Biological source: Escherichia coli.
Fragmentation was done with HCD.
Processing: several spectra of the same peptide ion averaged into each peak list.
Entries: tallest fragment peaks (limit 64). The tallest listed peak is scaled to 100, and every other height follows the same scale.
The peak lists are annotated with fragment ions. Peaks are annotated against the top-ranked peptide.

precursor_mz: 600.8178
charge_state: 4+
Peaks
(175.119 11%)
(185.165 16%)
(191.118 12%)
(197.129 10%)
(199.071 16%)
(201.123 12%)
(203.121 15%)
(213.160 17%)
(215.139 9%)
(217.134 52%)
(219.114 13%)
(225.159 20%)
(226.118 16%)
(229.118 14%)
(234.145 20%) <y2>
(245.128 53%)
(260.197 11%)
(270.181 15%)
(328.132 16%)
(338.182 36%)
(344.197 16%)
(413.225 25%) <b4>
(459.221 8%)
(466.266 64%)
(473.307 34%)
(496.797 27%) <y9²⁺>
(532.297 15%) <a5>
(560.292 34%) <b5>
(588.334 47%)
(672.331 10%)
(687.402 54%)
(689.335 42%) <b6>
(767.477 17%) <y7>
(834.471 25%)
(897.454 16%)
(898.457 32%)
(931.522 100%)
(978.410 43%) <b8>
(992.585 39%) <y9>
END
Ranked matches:
1) RQAGFEC(+57.02)EIVAFPQHGLLLSK	0.90
Mods: carbamidomethylation on C7; Calculated mass: 2399.2420 Da; Share of listed intensity explained: 25%; Cleavages seen: 7 of 20; Taxon: Escherichia coli; Residues whose order the peaks leave open: R1-G4, C7-E8, I9-F12, P13-Q14, H15-L19, S20-K21